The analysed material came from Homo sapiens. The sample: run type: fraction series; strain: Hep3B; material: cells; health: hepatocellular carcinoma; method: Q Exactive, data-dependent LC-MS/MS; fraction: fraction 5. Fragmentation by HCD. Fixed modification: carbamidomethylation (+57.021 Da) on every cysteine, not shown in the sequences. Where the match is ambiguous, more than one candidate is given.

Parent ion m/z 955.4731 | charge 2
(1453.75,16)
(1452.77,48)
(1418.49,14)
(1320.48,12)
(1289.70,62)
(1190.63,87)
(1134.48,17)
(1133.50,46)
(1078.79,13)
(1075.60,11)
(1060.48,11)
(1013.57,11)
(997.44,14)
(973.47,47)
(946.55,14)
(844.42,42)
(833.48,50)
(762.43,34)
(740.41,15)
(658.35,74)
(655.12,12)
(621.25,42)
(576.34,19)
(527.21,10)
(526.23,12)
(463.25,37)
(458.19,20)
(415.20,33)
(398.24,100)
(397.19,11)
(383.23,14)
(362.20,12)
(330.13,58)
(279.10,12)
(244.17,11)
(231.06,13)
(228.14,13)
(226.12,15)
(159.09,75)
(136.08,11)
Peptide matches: {"DDVQYVDEIASVLTSQK": 0.99}
PTMs: none
Chemical formula: C82H132N20O32
Explained intensity: 46%
From protein: Xaa-Pro dipeptidase (PEPD, P12955)
Organism: Homo sapiens
Residues the ladder does not order: S11-V12, S15-K17
Fragment assignments:
- y3, 362.20
- y4, 463.25
- y5, 576.34
- y7, 762.43
- y8, 833.48
- y9, 946.55
- y10, 1075.60
- y11, 1190.63
- y12, 1289.70
- y13, 1452.77
- b2, 231.06
- b3, 330.13
- b4, 458.19
- b5, 621.25
- internal-VQ, 228.14
- imm. Y, 136.08